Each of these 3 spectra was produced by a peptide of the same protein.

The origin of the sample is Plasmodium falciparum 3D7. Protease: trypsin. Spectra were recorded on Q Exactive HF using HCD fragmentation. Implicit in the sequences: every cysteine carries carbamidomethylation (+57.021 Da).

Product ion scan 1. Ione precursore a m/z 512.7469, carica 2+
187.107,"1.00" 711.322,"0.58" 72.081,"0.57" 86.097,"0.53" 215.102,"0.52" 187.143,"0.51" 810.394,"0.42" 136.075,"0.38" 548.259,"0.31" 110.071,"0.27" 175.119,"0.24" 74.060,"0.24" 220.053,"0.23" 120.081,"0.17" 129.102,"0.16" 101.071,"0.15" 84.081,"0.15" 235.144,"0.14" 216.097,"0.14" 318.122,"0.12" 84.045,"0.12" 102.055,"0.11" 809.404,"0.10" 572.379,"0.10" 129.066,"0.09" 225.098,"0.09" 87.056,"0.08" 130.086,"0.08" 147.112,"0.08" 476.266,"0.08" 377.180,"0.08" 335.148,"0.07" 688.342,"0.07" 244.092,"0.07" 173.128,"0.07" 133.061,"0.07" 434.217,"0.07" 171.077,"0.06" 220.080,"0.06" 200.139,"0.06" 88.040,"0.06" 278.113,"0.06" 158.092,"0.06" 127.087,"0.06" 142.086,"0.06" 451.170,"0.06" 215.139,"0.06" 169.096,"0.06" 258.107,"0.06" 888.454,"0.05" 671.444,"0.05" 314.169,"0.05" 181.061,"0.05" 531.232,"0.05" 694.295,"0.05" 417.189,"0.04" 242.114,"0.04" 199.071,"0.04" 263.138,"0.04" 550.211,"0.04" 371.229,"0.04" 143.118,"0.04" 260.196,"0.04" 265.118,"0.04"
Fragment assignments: y1 +R 175.119, y2 +C 335.148, y3 +V 434.217, y4 +N 548.259, y5 +Y 711.322, y6 +V 810.394, b2 +DV 215.102, b3 +V 314.169, y1-NH3 158.092, y2-NH3 318.122, y3-NH3 417.189, y4-NH3 531.232, y5-NH3 694.295, a1 88.040, a2 187.107, int. VY-CO 235.144, int. VY 263.138, int. YN 278.113, int. VYN 377.180, imm. V 72.081, imm. N 87.056, imm. Y 136.075
Candidates, best first:
1) DVVYNVCR - 0.99

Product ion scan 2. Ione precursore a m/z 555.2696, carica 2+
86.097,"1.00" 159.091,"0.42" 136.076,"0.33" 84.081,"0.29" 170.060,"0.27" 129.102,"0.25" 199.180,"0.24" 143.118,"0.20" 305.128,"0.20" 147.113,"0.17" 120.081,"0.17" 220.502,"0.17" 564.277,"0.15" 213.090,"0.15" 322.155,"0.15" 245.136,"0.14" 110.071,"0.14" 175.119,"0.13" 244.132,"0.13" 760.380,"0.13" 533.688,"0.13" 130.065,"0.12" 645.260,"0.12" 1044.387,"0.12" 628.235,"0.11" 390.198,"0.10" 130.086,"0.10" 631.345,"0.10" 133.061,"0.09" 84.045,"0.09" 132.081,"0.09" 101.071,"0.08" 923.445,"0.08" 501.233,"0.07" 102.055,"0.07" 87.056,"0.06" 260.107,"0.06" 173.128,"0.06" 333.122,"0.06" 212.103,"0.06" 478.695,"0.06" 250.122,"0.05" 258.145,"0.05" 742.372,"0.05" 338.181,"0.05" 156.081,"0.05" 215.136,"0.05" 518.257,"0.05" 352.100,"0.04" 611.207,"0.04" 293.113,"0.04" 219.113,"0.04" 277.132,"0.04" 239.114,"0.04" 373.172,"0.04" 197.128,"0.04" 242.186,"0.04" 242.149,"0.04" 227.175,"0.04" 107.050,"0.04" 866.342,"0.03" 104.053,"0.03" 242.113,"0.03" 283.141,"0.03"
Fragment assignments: y1 +K 147.113, y3 +NE 390.198, y4 +Q 518.257, y5 +L 631.345, y6 +E 760.380, y7 +Y 923.445, y1-H2O 129.102, y1-NH3 130.086, y2-H2O 258.145, y3-NH3 373.172, y4-NH3 501.233, y6-H2O 742.372, a2 322.155, imm. E-H2O 84.045, imm. K-NH3 84.081, imm. L/I 86.097, imm. N 87.056, imm. Q 101.071, imm. E 102.055, imm. Y 136.076, imm. W 159.091
Candidates, best first:
1) WYELQNEK - 0.99

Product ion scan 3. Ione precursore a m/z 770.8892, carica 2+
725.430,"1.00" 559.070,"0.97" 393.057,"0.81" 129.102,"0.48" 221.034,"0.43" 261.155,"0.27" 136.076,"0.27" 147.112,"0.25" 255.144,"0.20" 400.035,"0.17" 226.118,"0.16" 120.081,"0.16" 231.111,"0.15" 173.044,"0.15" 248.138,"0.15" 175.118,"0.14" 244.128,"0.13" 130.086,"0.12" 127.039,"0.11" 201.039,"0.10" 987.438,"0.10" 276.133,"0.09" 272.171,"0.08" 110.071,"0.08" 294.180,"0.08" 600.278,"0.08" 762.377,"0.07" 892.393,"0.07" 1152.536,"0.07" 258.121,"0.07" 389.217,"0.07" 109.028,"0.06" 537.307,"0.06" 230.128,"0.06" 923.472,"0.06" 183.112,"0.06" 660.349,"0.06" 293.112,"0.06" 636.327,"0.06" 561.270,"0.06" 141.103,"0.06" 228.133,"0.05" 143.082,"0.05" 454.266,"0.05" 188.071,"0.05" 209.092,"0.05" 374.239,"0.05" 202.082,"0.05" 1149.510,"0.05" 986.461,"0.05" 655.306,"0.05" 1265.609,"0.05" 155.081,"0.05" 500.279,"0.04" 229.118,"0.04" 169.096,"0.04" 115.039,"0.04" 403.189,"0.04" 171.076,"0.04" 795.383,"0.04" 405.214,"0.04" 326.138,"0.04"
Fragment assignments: y1 +K 147.112, y2 +N 261.155, y3 +I 374.239, y4 +Y 537.307, y6 +EE 795.383, y7 +K 923.472, y9 +ND 1152.536, b2 +QF 276.133, b3 +L 389.217, y1-H2O 129.102, y1-NH3 130.086, y2-NH3 244.128, b2-H2O 258.121, b5-H2O 600.278, b8-H2O 986.461, b8-NH3 987.438, b9-H2O 1149.510, a2 248.138, precursor-NH3²⁺ 762.377, imm. F 120.081, imm. Y 136.076
Candidates, best first:
1) QFLNDKEEYINK - 0.99

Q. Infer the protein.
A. E1 ubiquitin-activating enzyme (PF3D7_1225800, Q8I5F9).

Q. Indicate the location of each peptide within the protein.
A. WYELQNEK (371-378), DVVYNVCR (418-425), QFLNDKEEYINK (718-729).

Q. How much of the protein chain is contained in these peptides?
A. The protein has 1140 residues and they cover 28 of them (2%).